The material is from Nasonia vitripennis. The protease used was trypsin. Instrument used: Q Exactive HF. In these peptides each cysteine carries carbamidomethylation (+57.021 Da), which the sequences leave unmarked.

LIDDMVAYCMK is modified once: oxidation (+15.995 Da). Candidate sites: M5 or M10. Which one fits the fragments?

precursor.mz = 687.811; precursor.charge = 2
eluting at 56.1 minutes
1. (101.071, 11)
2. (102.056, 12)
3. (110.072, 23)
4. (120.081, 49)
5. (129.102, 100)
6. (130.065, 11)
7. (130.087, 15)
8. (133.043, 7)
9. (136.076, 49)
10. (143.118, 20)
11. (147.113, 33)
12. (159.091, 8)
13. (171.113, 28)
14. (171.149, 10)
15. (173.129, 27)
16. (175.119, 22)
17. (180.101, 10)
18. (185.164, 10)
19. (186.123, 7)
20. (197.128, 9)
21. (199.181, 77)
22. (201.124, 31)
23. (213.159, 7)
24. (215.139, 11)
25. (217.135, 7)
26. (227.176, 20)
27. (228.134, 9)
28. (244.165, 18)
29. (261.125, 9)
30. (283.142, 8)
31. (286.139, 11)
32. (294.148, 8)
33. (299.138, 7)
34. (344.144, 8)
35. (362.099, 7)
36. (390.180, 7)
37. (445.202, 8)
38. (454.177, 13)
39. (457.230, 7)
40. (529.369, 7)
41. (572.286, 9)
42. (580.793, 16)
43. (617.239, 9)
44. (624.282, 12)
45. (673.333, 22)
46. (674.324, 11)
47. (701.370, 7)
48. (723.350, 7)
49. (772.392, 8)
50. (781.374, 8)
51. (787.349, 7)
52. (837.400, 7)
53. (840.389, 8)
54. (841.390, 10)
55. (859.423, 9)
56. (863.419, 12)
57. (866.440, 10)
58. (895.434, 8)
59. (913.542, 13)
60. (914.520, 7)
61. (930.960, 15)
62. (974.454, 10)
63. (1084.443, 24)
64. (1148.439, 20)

Site assignment: M10 (LIDDMVAYCM(ox)K). Evidence: y2 at 294.148, y3 at 454.177 and y4 at 617.239. Fits M10. Does not fit M5.

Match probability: 99%
Peak identities:
y1-H2O	129.10
y1-NH3	130.09
immonium C(cam)	133.04
immonium Y	136.08
y1	147.11
a2	199.18
b2	227.18
y2	294.15
internal-IDD	344.14
internal-DDM	362.10
y3-CH4SO	390.18
y3	454.18
b4	457.23
y4	617.24
y5-CH4SO	624.28
y6-CH4SO	723.35
y6	787.35
y9-CH4SO	1084.44
y9	1148.44